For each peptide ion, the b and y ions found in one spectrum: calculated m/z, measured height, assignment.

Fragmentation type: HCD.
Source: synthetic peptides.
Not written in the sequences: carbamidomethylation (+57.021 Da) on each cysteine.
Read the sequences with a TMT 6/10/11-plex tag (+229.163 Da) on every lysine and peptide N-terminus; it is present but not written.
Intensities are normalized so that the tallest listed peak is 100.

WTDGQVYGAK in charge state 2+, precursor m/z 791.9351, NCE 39
376.2757(58%)(y1) 416.2495(55%)(b1) 447.3128(22%)(y2) 504.3343(69%)(y3) 517.2972(22%)(b2) 632.3242(100%)(b3) 667.3976(64%)(y4) 689.3456(15%)(b4)
766.4661(19%)(y5) 817.4042(59%)(b5) 894.5247(4%)(y6) 916.4726(28%)(b6) 951.5461(40%)(y7) 1066.5730(9%)(y8) 1079.5359(10%)(b7) 1136.5574(7%)(b8)
1167.6207(14%)(y9) 1207.5945(6%)(b9)

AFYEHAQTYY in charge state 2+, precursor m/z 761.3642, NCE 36
182.0812(1%)(y1) 301.2073(6%)(b1) 345.1445(3%)(y2) 439.2239(79%)(b5++) 448.2757(13%)(b2) 474.7425(23%)(b6++) 538.7718(15%)(b7++) 589.2956(2%)(b8++)
611.3391(20%)(b3) 740.3817(100%)(b4) 877.4406(16%)(b5) 948.4777(7%)(b6)

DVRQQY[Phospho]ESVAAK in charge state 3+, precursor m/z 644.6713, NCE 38
300.6870(26%)(b3++) 345.1971(59%)(b1) 364.7163(18%)(b4++) 376.2757(48%)(y1) 428.7455(22%)(b5++) 444.2656(9%)(b2) 447.3128(63%)(y2) 518.3500(100%)(y3)
550.2604(11%)(b6++) 614.7817(36%)(b7++) 617.4184(22%)(y4) 658.2977(35%)(b8++) 704.4504(32%)(y5) 707.8319(21%)(b9++) 728.4252(3%)(b4) 743.3505(29%)(b10++)
744.8741(6%)(y10++) 778.8690(10%)(b11++) 794.4083(53%)(y11++) 833.4930(12%)(y6) 1076.5227(5%)(y7) 1315.5881(6%)(b8) 1485.6936(2%)(b10)

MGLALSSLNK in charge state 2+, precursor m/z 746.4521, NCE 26
361.2107(56%)(b1) 376.2757(39%)(y1) 418.2321(27%)(b2) 490.3187(44%)(y2) 531.3162(75%)(b3) 602.3533(82%)(b4) 603.4027(18%)(y3) 690.4348(42%)(y4)
715.4374(75%)(b5) 777.4668(100%)(y5) 802.4694(35%)(b6) 889.5015(22%)(b7) 890.5508(59%)(y6) 961.5880(67%)(y7) 1002.5855(19%)(b8) 1074.6720(14%)(y8)
1116.6284(21%)(b9) 1131.6935(56%)(y9)

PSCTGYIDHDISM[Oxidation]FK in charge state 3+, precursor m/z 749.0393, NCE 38
376.2757(51%)(y1) 414.2550(8%)(b2) 523.3442(38%)(y2) 561.7944(5%)(y7++) 574.2856(12%)(b3) 619.3079(1%)(y8++) 630.7977(21%)(b9++) 670.3796(5%)(y3)
675.3333(10%)(b4) 675.8499(1%)(y9++) 688.3112(100%)(b10++) 732.3548(49%)(b5) 744.8531(8%)(b11++) 757.4116(18%)(y4) 788.3692(3%)(b12++) 870.4957(7%)(y5)
895.4181(49%)(b6) 985.5226(6%)(y6) 1008.5022(20%)(b7) 1122.5815(1%)(y7) 1123.5292(49%)(b8) 1375.6150(2%)(b10)

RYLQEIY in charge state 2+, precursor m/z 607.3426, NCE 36
182.0812(11%)(y1) 295.1652(6%)(y2) 386.2713(2%)(b1) 395.7423(8%)(b4++) 460.2636(100%)(b5++) 516.8056(40%)(b6++) 662.4187(2%)(b3) 790.4773(2%)(b4)
919.5199(7%)(b5) 1032.6040(2%)(b6)

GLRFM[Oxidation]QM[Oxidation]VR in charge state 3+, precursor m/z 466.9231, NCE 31
175.1190(100%)(y1) 274.1874(19%)(y2) 278.6920(44%)(b3++) 287.1917(6%)(b1) 400.2757(31%)(b2) 421.2228(12%)(y3) 425.7440(12%)(b5++) 489.7733(38%)(b6++)
549.2814(19%)(y4) 563.2910(31%)(b7++) 612.8251(12%)(b8++)

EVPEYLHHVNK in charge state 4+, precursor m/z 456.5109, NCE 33
359.2128(44%)(b1) 363.7266(27%)(y4++) 376.2757(11%)(y1) 380.5556(3%)(y7+++) 432.2561(37%)(y5++) 455.9207(13%)(y9+++) 458.2812(100%)(b2) 488.7981(17%)(y6++)
490.3187(32%)(y2) 549.2951(1%)(b7++) 555.3340(1%)(b3) 570.3298(34%)(y7++) 589.3871(27%)(y3) 617.8245(3%)(b8++) 634.8511(17%)(y8++) 683.3774(9%)(y9++)
684.3766(26%)(b4) 726.4460(22%)(y4) 847.4399(5%)(b5) 863.5049(2%)(y5) 960.5240(2%)(b6) 1097.5829(1%)(b7)

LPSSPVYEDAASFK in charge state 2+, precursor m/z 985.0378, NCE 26
343.2543(100%)(b1) 376.2757(14%)(y1) 440.3070(1%)(b2) 523.3442(6%)(y2) 527.3391(5%)(b3) 610.3762(11%)(y3) 614.3711(19%)(b4) 678.3558(3%)(y10++)
681.4133(5%)(y4) 721.8719(1%)(y11++) 752.4504(26%)(y5) 810.4922(6%)(b6) 813.9142(36%)(y13++) 867.4774(8%)(y6) 973.5556(2%)(b7) 996.5200(5%)(y7)
1102.5981(3%)(b8) 1159.5833(6%)(y8) 1217.6251(14%)(b9) 1288.6622(2%)(b10) 1355.7045(15%)(y10) 1359.6993(3%)(b11) 1442.7365(2%)(y11) 1446.7314(2%)(b12)
1529.7686(1%)(y12) 1593.7998(2%)(b13) 1626.8213(37%)(y13)

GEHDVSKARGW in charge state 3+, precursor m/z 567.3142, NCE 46
205.0972(11%)(y1) 277.1502(45%)(b3++) 287.1917(17%)(b1) 334.6637(66%)(b4++) 416.2343(100%)(b2) 418.2197(11%)(y3) 427.7139(6%)(b6++) 489.2568(10%)(y4)
516.8112(21%)(y7++) 553.2932(24%)(b3) 606.3429(7%)(b7++) 642.8541(9%)(y9++) 668.3201(79%)(b4) 767.3885(12%)(b5) 846.5147(7%)(y5) 854.4205(9%)(b6)
933.5468(10%)(y6) 1032.6152(9%)(y7)